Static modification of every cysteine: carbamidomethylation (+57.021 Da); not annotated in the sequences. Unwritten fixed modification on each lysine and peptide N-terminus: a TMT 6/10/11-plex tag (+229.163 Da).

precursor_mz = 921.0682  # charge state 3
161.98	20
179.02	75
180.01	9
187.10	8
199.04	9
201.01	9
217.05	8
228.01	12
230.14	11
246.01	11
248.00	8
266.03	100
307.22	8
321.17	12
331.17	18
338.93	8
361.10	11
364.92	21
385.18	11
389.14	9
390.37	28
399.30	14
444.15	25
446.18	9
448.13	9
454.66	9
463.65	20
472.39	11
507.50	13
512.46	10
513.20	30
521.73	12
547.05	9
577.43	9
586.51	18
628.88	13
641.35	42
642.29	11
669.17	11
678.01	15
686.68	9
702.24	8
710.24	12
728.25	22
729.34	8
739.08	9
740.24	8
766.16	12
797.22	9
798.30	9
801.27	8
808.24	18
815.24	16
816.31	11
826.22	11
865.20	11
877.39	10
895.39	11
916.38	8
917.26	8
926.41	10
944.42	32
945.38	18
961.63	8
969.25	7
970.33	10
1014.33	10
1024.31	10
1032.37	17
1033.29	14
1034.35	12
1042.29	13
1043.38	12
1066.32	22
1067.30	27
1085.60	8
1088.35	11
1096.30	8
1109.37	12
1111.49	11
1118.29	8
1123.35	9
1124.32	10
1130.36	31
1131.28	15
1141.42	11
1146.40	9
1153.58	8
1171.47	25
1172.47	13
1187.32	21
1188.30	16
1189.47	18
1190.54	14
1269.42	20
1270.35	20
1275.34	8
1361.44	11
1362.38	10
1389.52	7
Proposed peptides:
1. TLS(ph)QSSESGTLSSGPPGHTM(ox)EVSC: fair, 80%
2. TLSQS(ph)SESGTLSSGPPGHTM(ox)EVSC: speculative, 10%
3. TLS(ph)QSSESGTLSSGPPGH(ox)TMEVSC: speculative, 5%
Same sequence; the site is what is uncertain.
From protein: Protein NDRG2 (NDRG2, Q9UN36)
Observed mass: 2760.183 Da
What each peak is (first sequence):
179.02: y1
248.00: y2-H2O
266.03: y2
331.17: b1
444.15: b2
513.20: b3-H3PO4
641.35: y5 or b4-H3PO4
728.25: b5-H3PO4
729.34: b5-H3PO4 isotope
739.08: b13-H3PO4++ or b4
826.22: b5
895.39: b6-H2O
944.42: b7-H3PO4
945.38: b7-H3PO4 isotope
961.63: b18-H3PO4++
1024.31: b7-H2O
1042.29: b7
1085.60: b20-H3PO4++
1111.49: b8-H2O
1130.36: y10
1131.28: y10 isotope
1187.32: y11
1188.30: y11 isotope
1189.47: b10-H3PO4
1190.54: b10-H3PO4 isotope
1269.42: b10-H2O
1270.35: b10-H2O isotope
1361.44: y13
1362.38: y13 isotope
1389.52: b12-H3PO4

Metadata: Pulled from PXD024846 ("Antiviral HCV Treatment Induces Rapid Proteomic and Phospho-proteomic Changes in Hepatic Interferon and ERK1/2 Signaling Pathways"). Species sampled: Homo sapiens. Instrument | Orbitrap Fusion. Fragment masses are of low resolution, good to about 0.5 m/z.